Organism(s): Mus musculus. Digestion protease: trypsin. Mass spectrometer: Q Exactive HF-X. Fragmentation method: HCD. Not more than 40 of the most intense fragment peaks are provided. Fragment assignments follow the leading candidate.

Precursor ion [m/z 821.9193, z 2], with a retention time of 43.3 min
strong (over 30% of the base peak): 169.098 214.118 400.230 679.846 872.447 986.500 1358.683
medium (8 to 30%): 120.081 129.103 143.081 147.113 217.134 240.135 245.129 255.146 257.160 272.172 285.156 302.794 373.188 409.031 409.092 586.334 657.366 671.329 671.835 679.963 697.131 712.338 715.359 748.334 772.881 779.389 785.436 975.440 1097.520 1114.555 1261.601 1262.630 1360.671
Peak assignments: 272.172 y2 +PR | 400.230 y4 +GA | 586.334 y6 +SV | 657.366 y7 +A | 785.436 y8 +Q | 872.447 y9 +S | 986.500 y10 +N | 1114.555 y11 +Q | 1358.683 y13 +PF | 679.846 y13^2+ | 715.359 y14^2+ +A | 143.081 b2 +AA | 214.118 b3 +A | 285.156 b4 +A | 255.146 y2-NH3 | 1097.520 y11-NH3 | 671.329 y13-NH3^2+ | 257.160 a4 | 169.098 internal AP | 217.134 internal PF-CO | 240.135 internal AAP | 245.129 internal PF | 373.188 internal PFQ | 120.081 imm. F | 671.835 y13-NH3^2+ iso1
Likeliest peptide: AAAAPFQNSQASVGAPR [0.99]
Modified residues: none
Calculated mass: 1641.8223 Da
Precursor error: +1.1 ppm
Cleavages seen: 11 of 16
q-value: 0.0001
Organism: Mus musculus
Order not shown by the fragments: P5-F6, S12-V13, G14-A15, P16-R17